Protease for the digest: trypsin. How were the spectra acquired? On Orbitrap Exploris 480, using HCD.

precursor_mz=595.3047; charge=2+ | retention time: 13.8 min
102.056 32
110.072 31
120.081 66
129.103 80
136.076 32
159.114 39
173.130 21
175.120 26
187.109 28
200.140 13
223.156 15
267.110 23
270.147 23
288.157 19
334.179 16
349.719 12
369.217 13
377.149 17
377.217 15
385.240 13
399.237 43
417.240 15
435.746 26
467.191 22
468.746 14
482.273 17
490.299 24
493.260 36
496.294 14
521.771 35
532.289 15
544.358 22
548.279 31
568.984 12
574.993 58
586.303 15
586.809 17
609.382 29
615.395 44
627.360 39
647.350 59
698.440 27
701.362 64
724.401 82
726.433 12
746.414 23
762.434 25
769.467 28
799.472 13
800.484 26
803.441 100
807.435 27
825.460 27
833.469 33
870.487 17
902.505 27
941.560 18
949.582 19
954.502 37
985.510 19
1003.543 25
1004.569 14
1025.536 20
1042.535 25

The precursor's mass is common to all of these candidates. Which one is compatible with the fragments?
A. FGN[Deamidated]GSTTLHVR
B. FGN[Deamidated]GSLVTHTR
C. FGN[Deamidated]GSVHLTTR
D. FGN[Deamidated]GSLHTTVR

Answer: C (FGN[Deamidated]GSVHLTTR). Ion matches (b and y): 9 for A, 9 for B, 12 for C and 9 for D.

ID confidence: confident, 99%
Matched peaks:
110.07,imm. H
120.08,imm. F
175.12,y1
377.15,b4
377.22,y3
435.75,y8++
490.30,y4
493.26,y9++
521.77,y10++
586.30,parent-H2O++
586.81,parent-H2O++ isotope
627.36,y5
726.43,y6
870.49,y8
985.51,y9
1042.54,y10